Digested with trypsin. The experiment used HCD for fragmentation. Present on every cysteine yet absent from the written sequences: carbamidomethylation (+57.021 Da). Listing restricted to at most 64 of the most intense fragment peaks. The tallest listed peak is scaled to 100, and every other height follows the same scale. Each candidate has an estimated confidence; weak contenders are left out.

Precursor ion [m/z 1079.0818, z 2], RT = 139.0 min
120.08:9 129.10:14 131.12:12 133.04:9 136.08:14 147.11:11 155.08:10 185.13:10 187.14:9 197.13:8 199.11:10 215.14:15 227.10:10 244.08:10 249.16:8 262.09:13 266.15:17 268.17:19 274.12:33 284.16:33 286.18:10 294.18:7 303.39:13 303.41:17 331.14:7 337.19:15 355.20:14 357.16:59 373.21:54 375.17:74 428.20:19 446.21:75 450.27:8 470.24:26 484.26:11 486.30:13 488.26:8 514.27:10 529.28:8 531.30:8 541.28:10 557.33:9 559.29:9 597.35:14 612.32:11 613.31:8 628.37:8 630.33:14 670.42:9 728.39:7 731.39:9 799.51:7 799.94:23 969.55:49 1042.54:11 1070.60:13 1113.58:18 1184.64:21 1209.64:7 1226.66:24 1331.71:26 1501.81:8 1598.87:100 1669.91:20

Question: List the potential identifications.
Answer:
* ICTIAPGLFNTPMLAALPEK	99%

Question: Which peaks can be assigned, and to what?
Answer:
mz,ion
147.11,y1
373.21,y3
486.30,y4
557.33,y5
628.37,y6
969.55,y9
1070.60,y10
1184.64,y11
1331.71,y12
1501.81,y14
1598.87,y15
799.94,y15^2
1669.91,y16
274.12,b2
375.17,b3
488.26,b4
559.29,b5
129.10,y1-H2O
355.20,y3-H2O
357.16,b3-H2O
470.24,b4-H2O
541.28,b5-H2O
531.30,a5
155.08,PG internal
185.13,IA internal
187.14,TI-CO internal
197.13,TI-H2O internal
199.11,TP internal
215.14,TI internal
227.10,PE internal
244.08,CT-H2O internal
262.09,CT internal
268.17,PGL internal
286.18,TIA internal
446.21,CTIA internal
484.26,PMLAA internal
529.28,PGLFN internal
597.35,PMLAAL internal
630.33,PGLFNT internal
120.08,Imm-F
133.04,Imm-C(cam)

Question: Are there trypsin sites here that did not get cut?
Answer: There are none.

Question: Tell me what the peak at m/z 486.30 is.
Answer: At m/z 486.30: y4, corresponding to the last 4 residues (LPEK), charge 1+.

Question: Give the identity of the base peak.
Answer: The ion observed at m/z 1598.87 is y15. It represents the last 15 residues (PGLFNTPMLAALPEK), charge 1+.

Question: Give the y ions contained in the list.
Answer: y1, y3, y4, y5, y6, y9, y10, y11, y12, y14, y15 and y16.